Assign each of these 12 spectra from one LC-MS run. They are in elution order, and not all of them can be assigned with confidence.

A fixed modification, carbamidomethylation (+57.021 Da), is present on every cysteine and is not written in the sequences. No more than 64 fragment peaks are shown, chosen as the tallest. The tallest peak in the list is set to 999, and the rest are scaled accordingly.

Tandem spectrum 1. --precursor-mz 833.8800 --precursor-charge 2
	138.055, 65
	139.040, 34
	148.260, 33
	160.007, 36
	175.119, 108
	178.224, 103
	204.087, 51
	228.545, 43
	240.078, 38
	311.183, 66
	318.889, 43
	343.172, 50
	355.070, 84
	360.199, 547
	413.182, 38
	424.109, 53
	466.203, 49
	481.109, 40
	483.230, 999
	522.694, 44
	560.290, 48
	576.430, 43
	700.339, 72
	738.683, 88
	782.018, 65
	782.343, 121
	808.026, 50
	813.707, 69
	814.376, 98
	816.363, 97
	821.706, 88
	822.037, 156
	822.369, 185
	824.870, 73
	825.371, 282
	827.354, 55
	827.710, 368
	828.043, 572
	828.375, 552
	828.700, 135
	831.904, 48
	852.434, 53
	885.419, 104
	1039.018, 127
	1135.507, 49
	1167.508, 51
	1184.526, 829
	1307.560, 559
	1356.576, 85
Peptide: GPRGDP(ox)GEAGPQGDQGR
Match probability: 40%
Competing matches: anything else, probability 60%
Assigned peaks: y1+ = 175.119, y3+ = 360.199, y8+ = 814.376, y9+ = 885.419, y12+ = 1184.526, y14+ = 1356.576, b3+ = 311.183, b5+ = 483.230, b8+ = 782.343, b12+ = 1135.507, b14+ = 1307.560, y3-NH3+ = 343.172, y12-NH3+ = 1167.508, b5-NH3+ = 466.203, parent-H2O++ = 824.870, parent-NH3++ = 825.371

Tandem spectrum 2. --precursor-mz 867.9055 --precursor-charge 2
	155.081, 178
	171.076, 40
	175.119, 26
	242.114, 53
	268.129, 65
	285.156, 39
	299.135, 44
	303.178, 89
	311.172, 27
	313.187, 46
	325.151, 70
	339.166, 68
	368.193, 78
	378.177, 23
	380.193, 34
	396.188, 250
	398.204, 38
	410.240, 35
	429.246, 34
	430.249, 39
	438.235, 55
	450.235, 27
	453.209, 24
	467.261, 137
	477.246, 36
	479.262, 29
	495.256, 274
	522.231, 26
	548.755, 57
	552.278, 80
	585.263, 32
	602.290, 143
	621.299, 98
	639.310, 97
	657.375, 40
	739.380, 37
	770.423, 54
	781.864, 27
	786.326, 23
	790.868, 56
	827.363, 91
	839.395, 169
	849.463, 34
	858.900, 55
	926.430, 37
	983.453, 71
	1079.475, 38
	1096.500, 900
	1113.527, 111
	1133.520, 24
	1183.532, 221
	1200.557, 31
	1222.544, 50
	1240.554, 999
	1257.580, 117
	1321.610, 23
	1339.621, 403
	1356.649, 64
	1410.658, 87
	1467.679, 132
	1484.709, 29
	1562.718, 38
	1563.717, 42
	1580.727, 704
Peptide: GPP(ox)GPP(ox)GSSGP(ox)P(ox)GPAGATGR
Match probability: 15%
Competing matches: GPP(ox)GPP(ox)GSSGPP(ox)GP(ox)AGATGR, probability 15%; anything else, probability 70%
Positional isomers that this scan does not fully resolve.
Assigned peaks under the best match: y1+ = 175.119, y14+ = 1200.557, y16+ = 1410.658, y17+ = 1467.679, y18+ = 1580.727, y18++ = 790.868, y19++ = 839.395, b2+ = 155.081, b3+ = 268.129, b4+ = 325.151, y14-NH3+ = 1183.532, y18-H2O+ = 1562.718, y18-H2O++ = 781.864, parent-H2O++ = 858.900, int(P(ox)GPA) = 339.166, int(P(ox)GPAG) = 396.188, int(PAGAT) = 398.204, y18-H2O+ 13C = 1563.717

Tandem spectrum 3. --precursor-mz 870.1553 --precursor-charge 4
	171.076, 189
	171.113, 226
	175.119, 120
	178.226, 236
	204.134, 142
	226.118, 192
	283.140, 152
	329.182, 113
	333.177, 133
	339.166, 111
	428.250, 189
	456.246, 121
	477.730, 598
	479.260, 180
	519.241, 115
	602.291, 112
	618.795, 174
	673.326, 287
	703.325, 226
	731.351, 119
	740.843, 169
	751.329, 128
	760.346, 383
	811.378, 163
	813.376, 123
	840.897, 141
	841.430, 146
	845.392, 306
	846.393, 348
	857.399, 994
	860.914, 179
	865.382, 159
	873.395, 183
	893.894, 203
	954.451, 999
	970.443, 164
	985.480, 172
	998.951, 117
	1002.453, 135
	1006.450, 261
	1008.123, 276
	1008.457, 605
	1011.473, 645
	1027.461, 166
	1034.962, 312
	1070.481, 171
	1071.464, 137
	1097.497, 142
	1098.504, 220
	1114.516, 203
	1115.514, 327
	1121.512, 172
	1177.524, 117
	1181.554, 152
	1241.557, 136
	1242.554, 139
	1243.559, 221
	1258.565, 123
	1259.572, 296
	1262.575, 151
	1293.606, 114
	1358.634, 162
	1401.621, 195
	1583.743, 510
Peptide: no reliable match

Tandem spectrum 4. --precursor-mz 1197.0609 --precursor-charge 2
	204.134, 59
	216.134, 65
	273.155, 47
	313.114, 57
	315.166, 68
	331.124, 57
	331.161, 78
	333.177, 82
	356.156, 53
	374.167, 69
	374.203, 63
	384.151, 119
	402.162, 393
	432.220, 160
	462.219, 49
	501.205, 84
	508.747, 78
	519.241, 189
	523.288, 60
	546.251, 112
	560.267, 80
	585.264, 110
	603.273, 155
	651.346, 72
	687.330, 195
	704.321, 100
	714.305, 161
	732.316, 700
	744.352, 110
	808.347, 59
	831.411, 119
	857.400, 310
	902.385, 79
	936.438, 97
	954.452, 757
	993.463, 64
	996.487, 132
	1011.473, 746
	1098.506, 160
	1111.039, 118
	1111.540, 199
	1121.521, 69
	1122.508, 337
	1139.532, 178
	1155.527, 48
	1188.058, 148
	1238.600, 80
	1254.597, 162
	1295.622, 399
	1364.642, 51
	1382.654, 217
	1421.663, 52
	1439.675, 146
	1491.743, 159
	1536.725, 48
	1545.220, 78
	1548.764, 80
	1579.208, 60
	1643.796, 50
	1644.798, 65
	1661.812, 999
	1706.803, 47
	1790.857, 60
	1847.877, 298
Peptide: not identified

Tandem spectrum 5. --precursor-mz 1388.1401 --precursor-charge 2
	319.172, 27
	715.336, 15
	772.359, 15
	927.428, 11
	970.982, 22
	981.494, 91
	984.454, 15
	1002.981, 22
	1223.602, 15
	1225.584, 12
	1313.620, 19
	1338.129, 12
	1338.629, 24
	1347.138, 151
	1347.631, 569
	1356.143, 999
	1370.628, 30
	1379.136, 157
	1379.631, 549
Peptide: QGPSGASGERGPP(ox)GPM(ox)GPP(ox)GLAGPP(ox)GESGR
Match probability: 15%
Competing matches: QGPSGASGERGP(ox)P(ox)GPMGPP(ox)GLAGPP(ox)GESGR, probability 5%; QGPSGASGERGPP(ox)GP(ox)MGPP(ox)GLAGPP(ox)GESGR, probability 5%; anything else, probability 75%
Positional isomers that this scan does not fully resolve.
Assigned peaks under the best match: y3+ = 319.172, y7+ = 715.336, y8+ = 772.359, y13+ = 1223.602, y21++ = 1002.981, b10+ = 927.428, b11+ = 984.454, y21-CH4SO++ = 970.982, parent-CH4SO++ = 1356.143, parent-H2O++ = 1379.136, parent-NH3++ = 1379.631

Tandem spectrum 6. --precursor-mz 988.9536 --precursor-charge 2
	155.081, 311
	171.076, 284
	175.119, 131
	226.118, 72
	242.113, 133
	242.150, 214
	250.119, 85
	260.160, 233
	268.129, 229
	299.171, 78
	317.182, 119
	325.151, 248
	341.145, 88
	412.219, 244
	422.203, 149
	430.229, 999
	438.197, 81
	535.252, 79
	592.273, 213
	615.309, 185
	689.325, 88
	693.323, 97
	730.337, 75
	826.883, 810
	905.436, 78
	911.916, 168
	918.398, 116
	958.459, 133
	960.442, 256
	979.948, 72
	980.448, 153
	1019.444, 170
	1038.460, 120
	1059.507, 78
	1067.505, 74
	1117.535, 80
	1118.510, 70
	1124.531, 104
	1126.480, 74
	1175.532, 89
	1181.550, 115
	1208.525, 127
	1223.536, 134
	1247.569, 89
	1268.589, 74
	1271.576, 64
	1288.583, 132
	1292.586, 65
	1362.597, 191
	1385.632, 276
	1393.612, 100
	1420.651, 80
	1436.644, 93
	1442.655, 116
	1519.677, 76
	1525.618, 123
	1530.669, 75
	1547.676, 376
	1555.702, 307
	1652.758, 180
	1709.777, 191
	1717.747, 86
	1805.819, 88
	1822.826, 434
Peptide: GPP(ox)GPP(ox)GPP(ox)GVTGMDGQP(ox)GP(ox)K
Match probability: 75%
Competing matches: anything else, probability 25%
Assigned peaks: y2+ = 260.160, y3+ = 317.182, y4+ = 430.229, y6+ = 615.309, y7+ = 730.337, y9+ = 918.398, y10+ = 1019.444, y11+ = 1118.510, y12+ = 1175.532, y13+ = 1288.583, y14+ = 1385.632, y14++ = 693.323, y15+ = 1442.655, y16+ = 1555.702, y17+ = 1652.758, y17++ = 826.883, y18+ = 1709.777, y19+ = 1822.826, y19++ = 911.916, y20++ = 960.442, b2+ = 155.081, b3+ = 268.129, b4+ = 325.151, b5+ = 422.203, b6+ = 535.252, b7+ = 592.273, b8+ = 689.325, b11+ = 958.459, b12+ = 1059.507, b14+ = 1247.569, b15+ = 1362.597, b17+ = 1547.676, b19+ = 1717.747, y2-H2O+ = 242.150, y3-H2O+ = 299.171, y4-H2O+ = 412.219, b3-H2O+ = 250.119, a17+ = 1519.677, parent-H2O++ = 979.948, parent-NH3++ = 980.448, int(P(ox)G) = 171.076, int(QP(ox)) = 242.113, int(P(ox)GPP(ox)G) = 438.197

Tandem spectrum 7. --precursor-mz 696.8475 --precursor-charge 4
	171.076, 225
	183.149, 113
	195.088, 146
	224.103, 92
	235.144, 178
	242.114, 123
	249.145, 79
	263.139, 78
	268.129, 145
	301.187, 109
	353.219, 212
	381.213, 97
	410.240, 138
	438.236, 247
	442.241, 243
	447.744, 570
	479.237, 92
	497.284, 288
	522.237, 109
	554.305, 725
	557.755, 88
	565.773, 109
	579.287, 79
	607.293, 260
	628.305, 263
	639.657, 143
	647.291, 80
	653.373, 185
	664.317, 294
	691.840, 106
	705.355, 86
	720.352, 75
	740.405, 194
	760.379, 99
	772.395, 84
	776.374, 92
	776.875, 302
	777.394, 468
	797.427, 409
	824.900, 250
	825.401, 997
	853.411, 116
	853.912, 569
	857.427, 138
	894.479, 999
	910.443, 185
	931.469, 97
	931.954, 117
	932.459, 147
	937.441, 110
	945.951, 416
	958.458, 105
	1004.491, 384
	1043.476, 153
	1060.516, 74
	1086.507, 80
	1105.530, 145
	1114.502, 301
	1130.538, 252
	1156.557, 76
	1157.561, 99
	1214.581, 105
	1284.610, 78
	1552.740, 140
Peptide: GHNGLQGLP(ox)GIAGHHGDQGAPGSVGPAGPR
Match probability: 35%
Competing matches: anything else, probability 65%
Assigned peaks: y5+ = 497.284, y5++ = 249.145, y6+ = 554.305, y7+ = 653.373, y8+ = 740.405, y9+ = 797.427, y10+ = 894.479, y10++ = 447.744, y22++ = 1004.491, b2+ = 195.088, b5+ = 479.237, b6+ = 607.293, b7+ = 664.317, b8+ = 777.394, b16++ = 760.379, b20++ = 945.951, y19-H2O++ = 853.912, b7-NH3+ = 647.291, b20-NH3++ = 937.441, int(P(ox)G) = 171.076, int(PGS-H2O) = 224.103, int(PGS) = 242.114

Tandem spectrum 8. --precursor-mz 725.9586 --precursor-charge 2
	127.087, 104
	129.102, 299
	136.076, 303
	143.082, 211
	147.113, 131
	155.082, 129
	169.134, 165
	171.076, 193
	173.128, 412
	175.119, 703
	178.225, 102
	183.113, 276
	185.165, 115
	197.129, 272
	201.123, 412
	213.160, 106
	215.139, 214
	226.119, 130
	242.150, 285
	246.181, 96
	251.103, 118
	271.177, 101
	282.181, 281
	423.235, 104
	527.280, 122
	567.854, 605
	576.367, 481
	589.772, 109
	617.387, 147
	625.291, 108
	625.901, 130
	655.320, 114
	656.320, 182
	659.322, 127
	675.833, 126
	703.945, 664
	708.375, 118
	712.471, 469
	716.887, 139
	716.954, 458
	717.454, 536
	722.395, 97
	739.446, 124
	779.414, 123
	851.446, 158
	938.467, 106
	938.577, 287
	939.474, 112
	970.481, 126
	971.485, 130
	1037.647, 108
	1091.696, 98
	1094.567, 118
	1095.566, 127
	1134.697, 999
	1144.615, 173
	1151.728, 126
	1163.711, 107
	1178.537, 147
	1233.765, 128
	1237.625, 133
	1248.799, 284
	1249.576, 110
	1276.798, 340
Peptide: VTVPVSRPILTLR
Match probability: 90%
Competing matches: n/a
Assigned peaks: y1+ = 175.119, y6+ = 712.471, y10+ = 1151.728, y10++ = 576.367, y11++ = 625.901, b2+ = 201.123, b7+ = 739.446, b11+ = 1163.711, b12+ = 1276.798, y2-NH3+ = 271.177, y8-NH3+ = 938.577, y9-NH3+ = 1037.647, y10-NH3+ = 1134.697, y10-NH3++ = 567.854, y11-NH3+ = 1233.765, y11-NH3++ = 617.387, b2-H2O+ = 183.113, b3-H2O+ = 282.181, a2+ = 173.128, a12+ = 1248.799, parent-H2O++ = 716.954, int(VP-CO) = 169.134, int(VP) = 197.129, int(LT) = 215.139, parent-H2O++ 13C = 717.454

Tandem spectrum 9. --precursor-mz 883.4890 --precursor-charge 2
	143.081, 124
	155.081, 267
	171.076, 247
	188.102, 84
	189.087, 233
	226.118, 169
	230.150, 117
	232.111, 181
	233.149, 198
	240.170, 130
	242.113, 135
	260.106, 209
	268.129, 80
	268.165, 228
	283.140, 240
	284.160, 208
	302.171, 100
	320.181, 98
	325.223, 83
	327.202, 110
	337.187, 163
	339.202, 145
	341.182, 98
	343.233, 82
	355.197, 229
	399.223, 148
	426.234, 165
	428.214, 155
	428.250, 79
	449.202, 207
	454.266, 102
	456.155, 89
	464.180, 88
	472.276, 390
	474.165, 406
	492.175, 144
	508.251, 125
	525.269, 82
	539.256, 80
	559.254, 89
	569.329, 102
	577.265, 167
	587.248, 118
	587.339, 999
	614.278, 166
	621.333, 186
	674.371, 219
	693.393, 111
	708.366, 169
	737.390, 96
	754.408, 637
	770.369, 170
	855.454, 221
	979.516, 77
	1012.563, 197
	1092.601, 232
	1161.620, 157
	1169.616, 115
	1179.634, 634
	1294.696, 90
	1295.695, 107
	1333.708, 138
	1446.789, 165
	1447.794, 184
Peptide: TKLEPGQPQLSPGISTI
Match probability: 99%
Competing matches: n/a
Assigned peaks: y2+ = 233.149, y3+ = 320.181, y6+ = 587.339, y7+ = 674.371, y10+ = 1012.563, y13+ = 1294.696, b2+ = 230.150, b3+ = 343.233, b4+ = 472.276, b5+ = 569.329, b7+ = 754.408, b8++ = 426.234, b9+ = 979.516, b10+ = 1092.601, b11+ = 1179.634, b13+ = 1333.708, b14+ = 1446.789, y3-H2O+ = 302.171, b3-H2O+ = 325.223, b4-H2O+ = 454.266, b11-H2O+ = 1161.620, int(PG) = 155.081, int(ST-H2O) = 171.076, int(ST) = 189.087, int(QP) = 226.118, int(SPG) = 242.113, int(PGI) = 268.165, int(PGQ) = 283.140, int(PQL) = 339.202, int(LSPG) = 355.197, int(PGQPQ) = 508.251, int(PGQPQL) = 621.333, y13+ 13C = 1295.695, b14+ 13C = 1447.794

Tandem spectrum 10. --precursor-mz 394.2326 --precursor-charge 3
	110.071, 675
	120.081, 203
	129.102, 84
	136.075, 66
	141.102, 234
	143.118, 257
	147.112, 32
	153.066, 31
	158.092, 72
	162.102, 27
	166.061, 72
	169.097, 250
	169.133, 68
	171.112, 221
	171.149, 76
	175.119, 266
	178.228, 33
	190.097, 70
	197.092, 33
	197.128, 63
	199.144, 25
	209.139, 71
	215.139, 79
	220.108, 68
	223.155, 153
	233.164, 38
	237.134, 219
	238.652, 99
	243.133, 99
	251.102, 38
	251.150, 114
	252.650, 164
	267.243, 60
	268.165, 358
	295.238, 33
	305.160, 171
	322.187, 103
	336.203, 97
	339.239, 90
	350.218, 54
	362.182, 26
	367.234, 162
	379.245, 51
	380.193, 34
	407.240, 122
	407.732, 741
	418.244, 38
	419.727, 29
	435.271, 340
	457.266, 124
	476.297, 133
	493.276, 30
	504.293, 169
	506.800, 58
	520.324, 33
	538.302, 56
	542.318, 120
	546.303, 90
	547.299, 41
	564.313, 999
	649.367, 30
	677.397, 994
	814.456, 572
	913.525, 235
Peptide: PAVVHIELFR
Match probability: 99%
Competing matches: n/a
Assigned peaks: y1+ = 175.119, y2+ = 322.187, y3+ = 435.271, y4+ = 564.313, y5+ = 677.397, y6+ = 814.456, y6++ = 407.732, y7+ = 913.525, y7++ = 457.266, y8++ = 506.800, y9++ = 542.318, b2+ = 169.097, b3+ = 268.165, b4+ = 367.234, b5+ = 504.293, b5++ = 252.650, y1-NH3+ = 158.092, y2-NH3+ = 305.160, y3-NH3+ = 418.244, y4-H2O+ = 546.303, a2+ = 141.102, a4+ = 339.239, a5+ = 476.297, int(AV-CO) = 143.118, int(AV) = 171.112, int(VV-CO) = 171.149, int(VV) = 199.144, int(VH-CO) = 209.139, int(IE-CO) = 215.139, int(HI-CO) = 223.155, int(VH) = 237.134, int(IE) = 243.133, int(HI) = 251.150, int(VVH) = 336.203, int(VHI) = 350.218, int(HIE-H2O) = 362.182, int(HIE) = 380.193, int(AVVH) = 407.240, int(HIEL) = 493.276, H immonium = 110.071, F immonium = 120.081

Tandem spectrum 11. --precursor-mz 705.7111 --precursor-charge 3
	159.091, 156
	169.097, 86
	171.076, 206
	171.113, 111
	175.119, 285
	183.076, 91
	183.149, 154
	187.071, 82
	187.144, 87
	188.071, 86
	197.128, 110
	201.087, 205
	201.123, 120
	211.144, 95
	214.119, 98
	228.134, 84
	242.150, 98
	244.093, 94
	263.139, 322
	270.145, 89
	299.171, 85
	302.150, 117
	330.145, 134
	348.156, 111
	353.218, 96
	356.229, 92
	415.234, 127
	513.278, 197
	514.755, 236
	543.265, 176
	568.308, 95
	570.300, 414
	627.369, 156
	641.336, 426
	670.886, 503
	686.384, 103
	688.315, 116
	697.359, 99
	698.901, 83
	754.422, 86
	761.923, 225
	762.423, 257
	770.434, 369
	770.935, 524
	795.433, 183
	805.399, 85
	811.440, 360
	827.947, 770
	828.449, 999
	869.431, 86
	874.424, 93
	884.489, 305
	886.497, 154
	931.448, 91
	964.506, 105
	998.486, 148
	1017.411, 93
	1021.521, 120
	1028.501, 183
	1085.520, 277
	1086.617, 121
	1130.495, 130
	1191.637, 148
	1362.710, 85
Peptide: GLP(ox)GVAGAVGEP(ox)GPLGIAGPP(ox)GAR
Match probability: 35%
Competing matches: anything else, probability 65%
Assigned peaks: y1+ = 175.119, y5+ = 513.278, y6+ = 570.300, y7+ = 641.336, y8+ = 754.422, y9+ = 811.440, y13+ = 1191.637, b2+ = 171.113, b7+ = 568.308, b10+ = 795.433, int(GVA) = 228.134, int(GIA) = 242.150, int(P(ox)GV) = 270.145, int(VAGA) = 299.171

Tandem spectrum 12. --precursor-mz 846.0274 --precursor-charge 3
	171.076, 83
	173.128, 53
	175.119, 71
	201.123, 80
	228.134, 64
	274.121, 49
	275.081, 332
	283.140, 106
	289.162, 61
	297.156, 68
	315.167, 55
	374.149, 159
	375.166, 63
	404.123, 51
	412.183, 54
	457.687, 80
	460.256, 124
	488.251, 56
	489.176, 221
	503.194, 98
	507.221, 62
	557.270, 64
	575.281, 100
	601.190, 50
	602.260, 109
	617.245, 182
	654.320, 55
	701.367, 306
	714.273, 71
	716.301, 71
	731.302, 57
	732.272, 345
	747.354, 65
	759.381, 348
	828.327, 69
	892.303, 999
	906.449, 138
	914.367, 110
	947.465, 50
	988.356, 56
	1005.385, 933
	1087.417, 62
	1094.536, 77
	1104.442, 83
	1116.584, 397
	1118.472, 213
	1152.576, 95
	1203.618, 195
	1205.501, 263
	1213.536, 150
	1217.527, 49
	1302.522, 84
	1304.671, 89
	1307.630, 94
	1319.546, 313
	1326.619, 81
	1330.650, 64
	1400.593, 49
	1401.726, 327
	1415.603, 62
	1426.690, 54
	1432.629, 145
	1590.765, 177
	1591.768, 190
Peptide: NCVDINECVLNSLLCDNGQ(-nh3)CR
Match probability: 50%
Competing matches: NCVDINECVLNSLLCDN(-nh3)GQCR, probability 25%; anything else, probability 25%
Positional isomers that this scan does not fully resolve.
Assigned peaks under the best match: y1+ = 175.119, y5+ = 617.245, y6+ = 732.272, y7+ = 892.303, y9+ = 1118.472, y10+ = 1205.501, y11+ = 1319.546, y12+ = 1432.629, b2+ = 275.081, b3+ = 374.149, b4+ = 489.176, b5+ = 602.260, b6+ = 716.301, b9+ = 1104.442, b10+ = 1217.527, y11-NH3+ = 1302.522, y12-NH3+ = 1415.603, b8-NH3+ = 988.356, b9-NH3+ = 1087.417, b12-H2O+ = 1400.593, int(SL-CO) = 173.128, int(SL) = 201.123, int(IN) = 228.134, int(LC) = 274.121, int(LNS-H2O) = 297.156, int(LNS) = 315.167, int(NEC) = 404.123, int(NECV) = 503.194

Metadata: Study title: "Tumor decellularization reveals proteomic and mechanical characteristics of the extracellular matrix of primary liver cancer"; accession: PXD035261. The biological source of the sample is Homo sapiens. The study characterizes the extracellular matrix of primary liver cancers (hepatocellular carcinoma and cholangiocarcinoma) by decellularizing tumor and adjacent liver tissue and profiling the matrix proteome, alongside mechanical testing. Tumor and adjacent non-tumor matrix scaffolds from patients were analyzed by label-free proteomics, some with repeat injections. Digested with trypsin. MS instrument: Orbitrap Fusion Lumos | fragmentation: HCD.